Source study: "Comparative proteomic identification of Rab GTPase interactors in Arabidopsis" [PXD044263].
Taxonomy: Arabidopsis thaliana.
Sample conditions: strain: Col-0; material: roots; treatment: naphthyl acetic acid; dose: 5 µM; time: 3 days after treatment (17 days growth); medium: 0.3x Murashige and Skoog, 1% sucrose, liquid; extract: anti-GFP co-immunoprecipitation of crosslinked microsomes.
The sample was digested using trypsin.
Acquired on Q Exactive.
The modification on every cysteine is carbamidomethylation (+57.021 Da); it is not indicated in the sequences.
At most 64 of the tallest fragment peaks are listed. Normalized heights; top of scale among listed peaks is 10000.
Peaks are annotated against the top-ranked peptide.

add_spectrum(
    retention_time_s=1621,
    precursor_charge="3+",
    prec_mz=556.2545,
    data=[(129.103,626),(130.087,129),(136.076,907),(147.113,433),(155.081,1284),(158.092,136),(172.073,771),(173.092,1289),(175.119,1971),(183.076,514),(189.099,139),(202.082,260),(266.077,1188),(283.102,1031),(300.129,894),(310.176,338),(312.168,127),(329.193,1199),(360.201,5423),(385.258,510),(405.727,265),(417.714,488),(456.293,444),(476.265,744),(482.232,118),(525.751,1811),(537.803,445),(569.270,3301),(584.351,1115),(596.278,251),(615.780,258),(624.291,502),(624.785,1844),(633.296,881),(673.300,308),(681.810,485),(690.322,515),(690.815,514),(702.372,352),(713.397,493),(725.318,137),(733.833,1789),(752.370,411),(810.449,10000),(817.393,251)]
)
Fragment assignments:
y1 +R	175.119
y3 +PG	329.193
y4 +F	476.265
y6 2+ +SR	360.201
y7 2+ +D	417.714
y8 2+ +E	482.232
y9 2+ +S	525.751
y10 2+ +S	569.270
y11 2+ +Q	633.296
y12 2+ +N	690.322
y13 2+ +S	733.833
y1-NH3	158.092
y3-NH3	312.168
y6-NH3	702.372
y7-NH3	817.393
y11-H2O 2+	624.291
y11-NH3 2+	624.785
y12-NH3 2+	681.810
y13-NH3 2+	725.318
b2-H2O	183.076
a2	173.092
int(PG)	155.081
int(SN)	202.082
Ranking: {"EASNQSSEDSRFPGR": "near certain, 99%"}
Elemental formula: C66H103N23O28
Calculated mass: 1665.7343 Da
Matched intensity: 54%
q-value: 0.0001
Observed mass: 1665.742 Da
Residues the ladder does not order: E1-A2, S10-R11, P13-G14
Probably co-isolated: NGQPEQAPLR, charge 2, m/z 555.29; its peaks: b2 172.073, b3 300.129, y3 385.258, y4 456.293, y5 584.351, y6 713.397, y7 810.449